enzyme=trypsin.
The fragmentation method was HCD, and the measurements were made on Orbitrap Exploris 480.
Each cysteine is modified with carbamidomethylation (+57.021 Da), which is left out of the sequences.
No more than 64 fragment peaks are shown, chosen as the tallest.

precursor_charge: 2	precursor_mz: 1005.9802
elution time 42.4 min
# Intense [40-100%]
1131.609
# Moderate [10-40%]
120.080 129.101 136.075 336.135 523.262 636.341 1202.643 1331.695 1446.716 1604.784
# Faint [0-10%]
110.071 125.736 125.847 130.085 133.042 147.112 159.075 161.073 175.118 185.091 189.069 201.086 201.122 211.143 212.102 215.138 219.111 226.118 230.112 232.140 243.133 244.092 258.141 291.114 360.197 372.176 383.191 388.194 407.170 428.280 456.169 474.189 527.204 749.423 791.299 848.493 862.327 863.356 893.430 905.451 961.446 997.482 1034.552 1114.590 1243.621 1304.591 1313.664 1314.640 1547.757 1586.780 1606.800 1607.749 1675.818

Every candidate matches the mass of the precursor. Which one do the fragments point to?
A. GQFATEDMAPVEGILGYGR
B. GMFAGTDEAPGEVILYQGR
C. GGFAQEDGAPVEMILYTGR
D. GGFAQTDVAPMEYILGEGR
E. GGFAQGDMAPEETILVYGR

Best fit: B
Matched b and y ions: 4 for A, 18 for B, 2 for C, 2 for D and 2 for E.

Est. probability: 0.99
Fragment matches: 120.080 (imm(F)), 136.075 (imm(Y)), 159.075 (GT internal), 161.073 (a2), 175.118 (y1), 189.069 (b2), 201.086 (EA internal), 212.102 (AGT-H2O internal), 219.111 (FA internal), 226.118 (APG internal), 230.112 (AGT internal), 232.140 (y2), 336.135 (b3), 360.197 (y3), 383.191 (PGEV internal), 407.170 (b4), 523.262 (y4), 636.341 (y5), 749.423 (y6), 791.299 (b8-H2O), 848.493 (y7), 862.327 (b9-H2O), 1034.552 (y9), 1114.590 (y10-NH3), 1131.609 (y10), 1202.643 (y11), 1313.664 (y12-H2O), 1331.695 (y12), 1446.716 (y13), 1547.757 (y14), 1586.780 (y15-H2O), 1604.784 (y15), 1675.818 (y16)